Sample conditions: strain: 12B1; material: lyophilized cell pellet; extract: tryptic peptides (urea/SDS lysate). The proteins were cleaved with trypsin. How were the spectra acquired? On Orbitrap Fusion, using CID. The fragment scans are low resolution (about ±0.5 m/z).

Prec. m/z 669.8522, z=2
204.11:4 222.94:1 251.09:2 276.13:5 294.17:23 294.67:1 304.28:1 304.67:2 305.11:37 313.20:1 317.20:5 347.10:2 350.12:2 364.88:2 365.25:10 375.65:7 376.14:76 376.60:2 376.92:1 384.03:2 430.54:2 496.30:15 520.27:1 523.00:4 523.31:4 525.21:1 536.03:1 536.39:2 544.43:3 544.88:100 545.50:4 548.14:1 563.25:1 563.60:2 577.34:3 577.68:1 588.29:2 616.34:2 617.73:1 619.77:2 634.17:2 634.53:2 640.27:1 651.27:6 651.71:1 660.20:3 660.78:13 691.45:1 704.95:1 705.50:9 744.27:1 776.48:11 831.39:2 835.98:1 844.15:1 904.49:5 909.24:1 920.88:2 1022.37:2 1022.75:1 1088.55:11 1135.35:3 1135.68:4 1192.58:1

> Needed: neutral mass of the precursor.
1337.690 Da, the result of (m/z minus 1.00728) times 2.

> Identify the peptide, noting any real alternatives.
YSPSQAGAFILGK
Posterior probability: 0.99
Other contenders: none

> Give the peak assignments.
204.11 = y2 +GK, 317.20 = y3 +L, 577.34 = y5 +FI, 705.50 = y7 +GA, 776.48 = y8 +A, 904.49 = y9 +Q, 496.30 = y10++ +S, 1088.55 = y11 +P, 544.88 = y11++, 588.29 = y12++ +S, 1135.68 = b11, 616.34 = b6-H2O, 660.78 = parent-H2O++